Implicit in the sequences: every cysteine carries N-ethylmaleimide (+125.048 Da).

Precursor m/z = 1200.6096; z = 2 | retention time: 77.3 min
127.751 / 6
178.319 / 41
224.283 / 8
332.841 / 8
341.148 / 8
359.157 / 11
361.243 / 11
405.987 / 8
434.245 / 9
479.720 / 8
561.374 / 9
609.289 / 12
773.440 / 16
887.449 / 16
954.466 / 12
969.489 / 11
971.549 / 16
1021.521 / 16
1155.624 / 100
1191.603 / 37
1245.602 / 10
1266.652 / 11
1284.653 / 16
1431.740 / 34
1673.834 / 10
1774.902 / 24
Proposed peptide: QETPAVTEIFEPSPTPDTVTLK - probable
Monoisotopic mass: 2399.2108 Da | Precursor error: -2.6 ppm | Bond coverage: 9 of 21 | Order taken from the database: Q1-T3, P4-V6, E8-I9, P12-S13, P14-T15, P16-V19, T20-K22
Assignments: y11 (1155.624) | p-H2O^2 (1191.603) | y13 (1431.740) | y16 (1774.902) | y9 (971.549) | y19^2 (1021.521) | y7 (773.440) | y12 (1284.653) | b6-NH3 (609.289) | b3 (359.157) | y12-H2O (1266.652) | y3 (361.243) | b9 (969.489) | b11 (1245.602) | y15 (1673.834) | b3-H2O (341.148)

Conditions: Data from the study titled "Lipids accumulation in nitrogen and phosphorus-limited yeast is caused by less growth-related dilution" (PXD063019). Organisms in this study: Yarrowia lipolytica and Rhodotorula toruloides. Sample details: strain: IFO0880; material: cells; method: label-free data-dependent acquisition, Orbitrap Fusion Lumos. Digestion enzyme: trypsin. Ion dissociation was performed by HCD.